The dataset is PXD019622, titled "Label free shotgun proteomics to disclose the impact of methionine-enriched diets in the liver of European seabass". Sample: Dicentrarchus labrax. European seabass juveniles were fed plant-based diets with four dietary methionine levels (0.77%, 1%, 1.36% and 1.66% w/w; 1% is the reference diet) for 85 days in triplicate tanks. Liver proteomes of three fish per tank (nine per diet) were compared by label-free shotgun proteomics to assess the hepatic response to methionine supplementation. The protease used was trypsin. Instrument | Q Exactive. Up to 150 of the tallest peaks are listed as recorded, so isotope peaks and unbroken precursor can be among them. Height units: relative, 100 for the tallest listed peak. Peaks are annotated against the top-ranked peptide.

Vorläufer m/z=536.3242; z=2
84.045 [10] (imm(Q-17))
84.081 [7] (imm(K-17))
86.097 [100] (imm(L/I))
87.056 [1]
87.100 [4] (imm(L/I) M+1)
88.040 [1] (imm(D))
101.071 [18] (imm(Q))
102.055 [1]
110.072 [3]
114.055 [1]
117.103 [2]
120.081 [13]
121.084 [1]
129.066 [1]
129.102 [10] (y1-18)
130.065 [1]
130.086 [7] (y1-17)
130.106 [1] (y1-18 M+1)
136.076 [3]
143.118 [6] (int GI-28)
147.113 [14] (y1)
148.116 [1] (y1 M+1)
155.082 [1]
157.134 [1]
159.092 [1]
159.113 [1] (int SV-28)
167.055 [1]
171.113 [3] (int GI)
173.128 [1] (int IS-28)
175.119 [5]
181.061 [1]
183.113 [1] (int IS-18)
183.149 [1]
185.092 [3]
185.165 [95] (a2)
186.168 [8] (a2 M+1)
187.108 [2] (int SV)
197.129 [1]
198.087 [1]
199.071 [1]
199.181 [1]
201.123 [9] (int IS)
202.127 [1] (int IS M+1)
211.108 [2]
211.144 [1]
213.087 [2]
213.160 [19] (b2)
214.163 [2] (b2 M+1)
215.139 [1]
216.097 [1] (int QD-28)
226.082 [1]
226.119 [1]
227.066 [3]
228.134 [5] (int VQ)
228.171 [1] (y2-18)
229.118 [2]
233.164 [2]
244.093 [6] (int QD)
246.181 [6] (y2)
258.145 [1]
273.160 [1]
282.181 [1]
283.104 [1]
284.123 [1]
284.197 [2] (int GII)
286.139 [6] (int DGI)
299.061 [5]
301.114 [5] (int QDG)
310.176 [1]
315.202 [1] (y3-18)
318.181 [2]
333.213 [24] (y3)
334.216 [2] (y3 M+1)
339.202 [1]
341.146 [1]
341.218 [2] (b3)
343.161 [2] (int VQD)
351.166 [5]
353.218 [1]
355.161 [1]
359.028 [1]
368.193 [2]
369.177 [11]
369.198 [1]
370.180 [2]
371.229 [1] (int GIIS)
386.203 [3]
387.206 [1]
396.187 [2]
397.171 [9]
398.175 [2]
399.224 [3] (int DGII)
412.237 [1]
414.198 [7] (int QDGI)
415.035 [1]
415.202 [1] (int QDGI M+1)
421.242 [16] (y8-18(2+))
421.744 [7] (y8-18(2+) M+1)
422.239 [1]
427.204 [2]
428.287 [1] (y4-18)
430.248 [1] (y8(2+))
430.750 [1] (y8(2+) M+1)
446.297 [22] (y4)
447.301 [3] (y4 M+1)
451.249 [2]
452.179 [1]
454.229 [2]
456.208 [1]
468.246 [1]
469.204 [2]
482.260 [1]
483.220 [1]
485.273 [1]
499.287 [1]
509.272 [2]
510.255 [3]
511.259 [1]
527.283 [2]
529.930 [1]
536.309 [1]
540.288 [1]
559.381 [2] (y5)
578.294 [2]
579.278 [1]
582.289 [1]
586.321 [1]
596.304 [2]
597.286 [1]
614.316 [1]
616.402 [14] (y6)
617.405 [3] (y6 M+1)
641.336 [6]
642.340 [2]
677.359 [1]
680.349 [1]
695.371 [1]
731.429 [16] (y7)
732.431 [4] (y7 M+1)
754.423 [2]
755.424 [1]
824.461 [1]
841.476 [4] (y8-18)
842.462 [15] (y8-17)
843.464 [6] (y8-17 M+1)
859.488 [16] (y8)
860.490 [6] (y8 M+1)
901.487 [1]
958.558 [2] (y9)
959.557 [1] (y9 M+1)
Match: LVQDGIISVK 0.99
Modifications: none
Theoretical neutral mass: 1070.6336 Da
Matched intensity: 76%
Bonds covered: 9 of 9
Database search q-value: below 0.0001
Neutral mass: 1070.634 Da